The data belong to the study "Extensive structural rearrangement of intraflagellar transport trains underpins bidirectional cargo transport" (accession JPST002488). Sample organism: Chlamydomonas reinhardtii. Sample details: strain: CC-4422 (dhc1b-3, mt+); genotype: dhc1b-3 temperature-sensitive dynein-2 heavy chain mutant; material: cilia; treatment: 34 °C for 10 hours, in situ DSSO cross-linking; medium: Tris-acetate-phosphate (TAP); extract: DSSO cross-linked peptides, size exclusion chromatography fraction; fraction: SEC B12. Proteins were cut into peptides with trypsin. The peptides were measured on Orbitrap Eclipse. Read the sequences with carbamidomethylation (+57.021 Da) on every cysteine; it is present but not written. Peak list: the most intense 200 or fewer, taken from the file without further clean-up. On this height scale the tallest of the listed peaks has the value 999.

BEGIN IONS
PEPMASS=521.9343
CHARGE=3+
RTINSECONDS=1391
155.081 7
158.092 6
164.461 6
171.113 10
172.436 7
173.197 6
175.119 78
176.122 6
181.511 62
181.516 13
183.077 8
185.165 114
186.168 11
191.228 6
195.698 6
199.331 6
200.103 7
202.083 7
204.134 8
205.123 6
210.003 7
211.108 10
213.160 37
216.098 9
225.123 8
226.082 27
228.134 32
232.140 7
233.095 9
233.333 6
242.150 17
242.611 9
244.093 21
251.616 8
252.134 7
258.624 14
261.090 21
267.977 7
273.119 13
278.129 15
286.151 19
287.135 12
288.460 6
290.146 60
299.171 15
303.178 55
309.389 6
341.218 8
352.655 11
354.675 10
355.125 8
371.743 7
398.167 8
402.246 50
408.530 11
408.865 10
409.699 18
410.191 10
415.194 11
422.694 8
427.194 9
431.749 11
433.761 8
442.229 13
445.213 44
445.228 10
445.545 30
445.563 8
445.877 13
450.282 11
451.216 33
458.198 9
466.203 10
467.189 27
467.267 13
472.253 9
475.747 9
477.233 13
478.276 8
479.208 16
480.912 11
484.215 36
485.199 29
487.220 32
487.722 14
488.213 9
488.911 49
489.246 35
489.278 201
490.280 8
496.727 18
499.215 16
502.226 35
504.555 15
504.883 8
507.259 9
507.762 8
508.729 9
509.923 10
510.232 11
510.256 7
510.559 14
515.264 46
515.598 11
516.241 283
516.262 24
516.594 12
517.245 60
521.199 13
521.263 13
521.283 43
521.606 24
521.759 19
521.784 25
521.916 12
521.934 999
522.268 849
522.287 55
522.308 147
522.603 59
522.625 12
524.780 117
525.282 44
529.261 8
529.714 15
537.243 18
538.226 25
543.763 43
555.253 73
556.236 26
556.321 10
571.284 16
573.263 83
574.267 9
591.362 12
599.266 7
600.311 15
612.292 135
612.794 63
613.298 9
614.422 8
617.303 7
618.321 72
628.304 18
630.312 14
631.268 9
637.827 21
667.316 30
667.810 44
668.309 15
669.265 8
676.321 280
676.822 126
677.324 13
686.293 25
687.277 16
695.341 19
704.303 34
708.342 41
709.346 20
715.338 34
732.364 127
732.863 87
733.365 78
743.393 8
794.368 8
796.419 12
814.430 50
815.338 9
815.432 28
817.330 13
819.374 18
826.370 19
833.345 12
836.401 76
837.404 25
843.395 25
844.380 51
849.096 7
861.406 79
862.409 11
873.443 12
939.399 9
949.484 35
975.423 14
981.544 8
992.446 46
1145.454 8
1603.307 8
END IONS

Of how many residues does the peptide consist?
13 residues.

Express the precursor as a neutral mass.
Subtract 1.00728 from the m/z and multiply the result by 3: 1562.781 Da.

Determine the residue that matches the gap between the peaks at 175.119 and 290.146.
The gap amounts to 115.027; the matching residue is aspartate (D) at residue mass 115.027.

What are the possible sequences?
VLQHIRDADPEDR
Certainty: 99%
Other contenders: none

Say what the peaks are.
175.119 (y1 +R) | 290.146 (y2 +D) | 516.241 (y4 +PE) | 258.624 (y4++) | 631.268 (y5 +D) | 817.330 (y7 +DA) | 487.220 (y8++ +R) | 543.763 (y9++ +I) | 612.292 (y10++ +H) | 408.530 (y10+++) | 676.321 (y11++ +Q) | 451.216 (y11+++) | 488.911 (y12+++ +L) | 213.160 (b2 +VL) | 341.218 (b3 +Q) | 478.276 (b4 +H) | 591.362 (b5 +I) | 431.749 (b7++ +RD) | 467.267 (b8++ +A) | 524.780 (b9++ +D) | 637.827 (b11++ +PE) | 695.341 (b12++ +D) | 158.092 (y1-NH3) | 273.119 (y2-NH3) | 499.215 (y4-NH3) | 667.316 (y11-H2O++) | 667.810 (y11-NH3++) | 185.165 (a2) | 450.282 (a4) | 521.934 (precursor+++) | 458.198 (RDAD internal) | 176.122 (y1 isotope) | 186.168 (a2 isotope) | 408.865 (y10+++ isotope) | 487.722 (y8++ isotope) | 489.246 (y12+++ isotope) | 517.245 (y4 isotope) | 522.268 (precursor+++ isotope) | 522.603 (precursor+++ 2nd isotope) | 525.282 (b9++ isotope) | 612.794 (y10++ isotope) | 613.298 (y10++ 2nd isotope) | 668.309 (y11-NH3++ isotope) | 676.822 (y11++ isotope) | 677.324 (y11++ 2nd isotope)
Another precursor seems to contribute: QATNSAMENESVQR (3+), giving 200.103 (b2) | 303.178 (y2) | 402.246 (y3) | 415.194 (b4) | 489.278 (y4) | 502.226 (b5) | 573.263 (b6) | 618.321 (y5) | 704.303 (b7) | 732.364 (y6) | 833.345 (b8) | 861.406 (y7) | 992.446 (y8)